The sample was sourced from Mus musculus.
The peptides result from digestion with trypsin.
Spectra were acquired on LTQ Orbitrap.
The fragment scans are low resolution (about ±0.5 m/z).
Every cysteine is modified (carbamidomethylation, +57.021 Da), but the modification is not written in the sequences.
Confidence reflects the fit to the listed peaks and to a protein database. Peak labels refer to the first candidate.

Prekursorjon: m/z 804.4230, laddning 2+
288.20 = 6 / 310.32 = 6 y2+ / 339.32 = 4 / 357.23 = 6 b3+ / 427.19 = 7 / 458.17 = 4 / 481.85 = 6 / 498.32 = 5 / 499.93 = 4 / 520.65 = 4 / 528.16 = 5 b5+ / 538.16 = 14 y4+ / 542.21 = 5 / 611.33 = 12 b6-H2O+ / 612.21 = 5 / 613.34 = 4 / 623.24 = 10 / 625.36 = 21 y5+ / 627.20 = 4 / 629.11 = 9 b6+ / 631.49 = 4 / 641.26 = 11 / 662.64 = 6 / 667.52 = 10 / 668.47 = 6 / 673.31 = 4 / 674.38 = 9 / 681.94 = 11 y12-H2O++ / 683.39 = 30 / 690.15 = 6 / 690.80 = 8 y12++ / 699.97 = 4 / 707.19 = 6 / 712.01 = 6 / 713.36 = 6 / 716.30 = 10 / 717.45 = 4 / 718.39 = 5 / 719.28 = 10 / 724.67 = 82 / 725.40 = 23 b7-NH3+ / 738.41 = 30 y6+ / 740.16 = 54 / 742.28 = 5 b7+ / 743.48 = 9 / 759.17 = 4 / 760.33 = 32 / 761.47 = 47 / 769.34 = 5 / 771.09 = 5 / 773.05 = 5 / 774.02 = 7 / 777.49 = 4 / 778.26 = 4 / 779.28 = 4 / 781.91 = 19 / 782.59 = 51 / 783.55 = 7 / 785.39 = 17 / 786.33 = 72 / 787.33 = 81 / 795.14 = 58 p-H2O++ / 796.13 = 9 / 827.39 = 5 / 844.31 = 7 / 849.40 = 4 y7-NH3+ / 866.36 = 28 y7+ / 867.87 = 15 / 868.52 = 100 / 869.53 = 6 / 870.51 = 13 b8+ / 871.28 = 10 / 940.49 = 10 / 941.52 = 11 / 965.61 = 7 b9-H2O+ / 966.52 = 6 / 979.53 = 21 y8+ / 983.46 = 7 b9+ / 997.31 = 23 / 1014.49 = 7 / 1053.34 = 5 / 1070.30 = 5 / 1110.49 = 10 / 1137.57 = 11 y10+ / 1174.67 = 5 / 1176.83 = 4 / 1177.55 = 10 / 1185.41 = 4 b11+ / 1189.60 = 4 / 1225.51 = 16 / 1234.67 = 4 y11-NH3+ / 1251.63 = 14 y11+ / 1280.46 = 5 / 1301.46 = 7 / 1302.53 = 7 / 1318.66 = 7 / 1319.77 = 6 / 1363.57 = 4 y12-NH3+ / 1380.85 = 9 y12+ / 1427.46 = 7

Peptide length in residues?
14 residues in total.

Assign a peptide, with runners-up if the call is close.
NLENGTLQLSDLER[Label:13C(6)]
Certainty: very high, 99%

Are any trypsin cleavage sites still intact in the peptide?
Zero missed sites.

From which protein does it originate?
Serine/threonine-protein kinase 24 (Stk24, Q99KH8), residues 336 to 349.

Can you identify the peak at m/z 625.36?
The peak at m/z 625.36 is y5+: the last 5 residues (SDLER), charge 1+.